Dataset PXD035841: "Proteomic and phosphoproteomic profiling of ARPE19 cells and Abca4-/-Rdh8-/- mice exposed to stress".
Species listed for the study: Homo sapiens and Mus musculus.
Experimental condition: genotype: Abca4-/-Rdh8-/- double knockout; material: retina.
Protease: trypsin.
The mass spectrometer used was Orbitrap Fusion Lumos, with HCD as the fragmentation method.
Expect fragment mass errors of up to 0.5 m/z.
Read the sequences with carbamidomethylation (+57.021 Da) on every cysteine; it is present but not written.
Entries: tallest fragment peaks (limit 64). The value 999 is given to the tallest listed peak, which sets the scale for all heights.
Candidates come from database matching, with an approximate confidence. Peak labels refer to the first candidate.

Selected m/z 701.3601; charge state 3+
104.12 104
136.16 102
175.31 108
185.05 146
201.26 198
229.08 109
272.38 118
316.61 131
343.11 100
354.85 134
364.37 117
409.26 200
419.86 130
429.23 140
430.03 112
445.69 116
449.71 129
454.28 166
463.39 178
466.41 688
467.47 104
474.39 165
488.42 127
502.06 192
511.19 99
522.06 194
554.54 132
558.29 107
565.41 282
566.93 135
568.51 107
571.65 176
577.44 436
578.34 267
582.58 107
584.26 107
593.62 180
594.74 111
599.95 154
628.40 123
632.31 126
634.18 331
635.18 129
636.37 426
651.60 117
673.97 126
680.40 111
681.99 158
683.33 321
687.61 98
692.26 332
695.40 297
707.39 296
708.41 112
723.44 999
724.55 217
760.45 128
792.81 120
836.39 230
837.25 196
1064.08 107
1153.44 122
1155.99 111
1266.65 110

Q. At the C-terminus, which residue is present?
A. That is arginine (R).

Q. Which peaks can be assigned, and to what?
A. 104.12 immonium M | 175.31 y1 | 409.26 y3 or b4 | 419.86 b8++ | 463.39 b9++ | 466.41 y4 | 467.47 y4 13C | 565.41 y5 | 568.51 b11-H2O++ | 577.44 b11++ | 634.18 b12++ | 636.37 y6 | 695.40 precursor-H2O+++ | 707.39 b7 | 708.41 b7 13C | 723.44 y7 | 724.55 y7 13C | 760.45 b15-H2O++ | 836.39 y8 | 1266.65 b12

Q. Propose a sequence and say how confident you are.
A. HAAEIANMSLDILSAVGSFR - 99%

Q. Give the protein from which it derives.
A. Retinal guanylyl cyclase 1 (Gucy2e, P52785, Mus musculus), residues 948 to 967.